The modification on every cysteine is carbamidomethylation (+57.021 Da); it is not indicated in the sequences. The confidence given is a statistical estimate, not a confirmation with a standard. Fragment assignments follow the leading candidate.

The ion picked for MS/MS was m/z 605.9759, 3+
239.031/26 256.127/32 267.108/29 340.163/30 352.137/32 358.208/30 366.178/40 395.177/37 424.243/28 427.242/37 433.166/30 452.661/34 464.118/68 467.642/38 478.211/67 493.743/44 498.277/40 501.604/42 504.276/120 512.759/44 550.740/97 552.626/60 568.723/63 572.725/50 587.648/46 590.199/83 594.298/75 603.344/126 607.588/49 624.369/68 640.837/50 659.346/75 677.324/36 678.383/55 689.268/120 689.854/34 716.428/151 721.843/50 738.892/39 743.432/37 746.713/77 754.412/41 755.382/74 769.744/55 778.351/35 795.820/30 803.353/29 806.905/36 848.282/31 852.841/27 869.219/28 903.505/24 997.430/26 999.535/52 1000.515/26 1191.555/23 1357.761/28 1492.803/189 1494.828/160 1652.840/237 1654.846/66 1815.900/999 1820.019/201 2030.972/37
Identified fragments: 504.276 = y4 | 603.344 = y5 | 716.428 = y6 | 999.535 = y9 | 678.383 = y12++ | 1492.803 = y13 | 1652.840 = y14 | 590.199 = b4 | 689.268 = b5 | 550.740 = b9++ | 358.208 = y3-NH3 | 433.166 = a3 | 1815.900 = prec | 366.178 = HEV internal
First choice: YCHEVKPGEIVEISR [high, 99%]
Chemical formula: C79H126N22O25S; Mass error: +4.0 ppm; Bond coverage: 9 of 14; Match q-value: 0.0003; From protein: Amidophosphoribosyltransferase (Ppat, Q8CIH9); Protein positions: 246-260; Taxon: Mus musculus; Residues the ladder does not order: P7-E9, E12-R15

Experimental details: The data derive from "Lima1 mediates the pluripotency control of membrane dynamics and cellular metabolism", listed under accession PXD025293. This sample is of Mus musculus origin. Proteolysis: trypsin. The peptides were measured on timsTOF Pro. Fragments with a clear isotope pattern were recalculated as singly charged ions.